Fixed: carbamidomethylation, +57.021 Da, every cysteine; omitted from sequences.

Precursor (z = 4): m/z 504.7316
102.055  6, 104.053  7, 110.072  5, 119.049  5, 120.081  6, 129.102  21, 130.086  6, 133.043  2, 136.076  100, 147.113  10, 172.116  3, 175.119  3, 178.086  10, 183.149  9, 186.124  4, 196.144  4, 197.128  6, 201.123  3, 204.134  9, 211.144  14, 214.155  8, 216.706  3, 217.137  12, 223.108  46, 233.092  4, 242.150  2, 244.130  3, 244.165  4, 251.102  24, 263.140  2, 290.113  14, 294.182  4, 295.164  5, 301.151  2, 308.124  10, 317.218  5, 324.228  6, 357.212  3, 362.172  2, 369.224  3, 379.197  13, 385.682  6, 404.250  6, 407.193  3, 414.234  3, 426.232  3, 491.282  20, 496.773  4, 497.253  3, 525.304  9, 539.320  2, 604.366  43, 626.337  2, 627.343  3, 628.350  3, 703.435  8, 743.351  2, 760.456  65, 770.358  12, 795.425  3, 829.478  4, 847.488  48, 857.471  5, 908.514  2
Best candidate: GKDIEDGDKFICNDDFK
Assignment confidence: 90%
Formula: C86H130N22O32S; Monoisotopic mass: 2014.8942 Da; Precursor mass error: +1.5 ppm; Matched intensity: 10%; Bond coverage: 5 of 16; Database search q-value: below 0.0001; Protein match: Cullin-4B (CUL4B, Q13620); Position in protein: 799-815; Order not shown by the fragments: G1-K2, E5-D15
Explained peaks: imm(E) = 102.055, imm(F) = 120.081, y1-H2O = 129.102, y1-NH3 = 130.086, imm(C(cam)) = 133.043, y1 = 147.113, b2 = 186.124, b5-H2O 2+ = 263.140, y2 = 294.182, b3 = 301.151, b4 = 414.234

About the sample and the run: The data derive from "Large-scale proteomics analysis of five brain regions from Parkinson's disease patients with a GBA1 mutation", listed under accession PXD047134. The sample was taken from Homo sapiens. Sample conditions: material: brain tissue; clinical group: idiopathic Parkinson's disease. Proteins were subjected to digestion with trypsin. The mass spectrometer used was Q Exactive HF, with HCD as the fragmentation method.